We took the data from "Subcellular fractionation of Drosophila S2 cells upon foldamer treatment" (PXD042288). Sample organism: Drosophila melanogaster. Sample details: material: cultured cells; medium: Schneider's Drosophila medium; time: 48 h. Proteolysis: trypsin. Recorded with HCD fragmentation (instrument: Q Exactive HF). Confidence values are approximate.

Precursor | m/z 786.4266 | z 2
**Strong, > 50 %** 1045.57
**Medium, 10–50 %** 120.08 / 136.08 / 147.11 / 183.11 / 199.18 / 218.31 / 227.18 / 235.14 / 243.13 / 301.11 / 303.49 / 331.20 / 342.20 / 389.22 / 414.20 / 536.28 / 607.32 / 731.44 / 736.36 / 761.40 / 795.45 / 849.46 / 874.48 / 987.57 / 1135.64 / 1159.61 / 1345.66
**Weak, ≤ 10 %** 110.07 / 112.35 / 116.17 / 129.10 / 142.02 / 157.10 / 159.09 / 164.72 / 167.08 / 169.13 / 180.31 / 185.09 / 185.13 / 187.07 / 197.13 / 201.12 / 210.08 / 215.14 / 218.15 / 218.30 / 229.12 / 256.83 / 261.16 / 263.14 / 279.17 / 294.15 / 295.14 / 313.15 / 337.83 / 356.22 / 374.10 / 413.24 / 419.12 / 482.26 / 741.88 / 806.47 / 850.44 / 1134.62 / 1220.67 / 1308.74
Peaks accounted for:
120.08,imm. F
129.10,y1-H2O
147.11,y1
169.13,int(PV-CO)
187.07,int(DA)
197.13,int(PV)
199.18,a2
201.12,y2-NH3
215.14,int(LE-CO)
218.15,y2
227.18,b2
229.12,int(LD)
243.13,int(LE)
301.11,int(DAN)
342.20,b3
389.22,y4
413.24,b4
414.20,int(LDAN)
536.28,y5
607.32,y6
736.36,y7
849.46,y8
1045.57,y10
1159.61,y11
1345.66,y13
Possible identities:
1. ILDANPVLEAFGNAK: 99%
Chemical formula: C71H114N18O22; Matched intensity: 52%; Bonds covered: 11 of 14; Protein match: Myosin heavy chain 95F (jar, Q01989); Residues: 182-196; Order not fixed by the main ion series: P6-V7, G12-N13